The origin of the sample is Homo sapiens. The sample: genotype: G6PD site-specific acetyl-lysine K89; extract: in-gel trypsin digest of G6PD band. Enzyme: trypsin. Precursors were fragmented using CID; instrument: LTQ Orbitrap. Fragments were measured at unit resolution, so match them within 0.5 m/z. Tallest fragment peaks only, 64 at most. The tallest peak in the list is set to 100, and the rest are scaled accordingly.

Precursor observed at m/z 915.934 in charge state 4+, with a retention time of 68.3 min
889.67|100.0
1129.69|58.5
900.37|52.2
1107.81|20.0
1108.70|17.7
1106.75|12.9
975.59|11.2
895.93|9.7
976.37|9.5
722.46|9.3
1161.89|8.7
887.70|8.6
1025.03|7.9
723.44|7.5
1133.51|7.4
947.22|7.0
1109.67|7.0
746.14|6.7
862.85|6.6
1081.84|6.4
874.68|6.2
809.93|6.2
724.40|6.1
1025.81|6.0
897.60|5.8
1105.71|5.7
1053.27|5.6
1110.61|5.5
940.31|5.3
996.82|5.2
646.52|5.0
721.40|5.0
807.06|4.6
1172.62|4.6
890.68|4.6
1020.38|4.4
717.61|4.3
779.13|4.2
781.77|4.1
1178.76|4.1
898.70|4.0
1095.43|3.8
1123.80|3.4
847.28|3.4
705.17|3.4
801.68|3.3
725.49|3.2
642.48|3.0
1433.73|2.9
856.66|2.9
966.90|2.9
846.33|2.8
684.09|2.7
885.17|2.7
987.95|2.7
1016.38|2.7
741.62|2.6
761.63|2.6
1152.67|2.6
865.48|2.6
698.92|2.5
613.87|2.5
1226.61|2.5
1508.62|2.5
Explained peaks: none made
Proposed sequence: no peptide assigned
Measured neutral mass: 3659.707 Da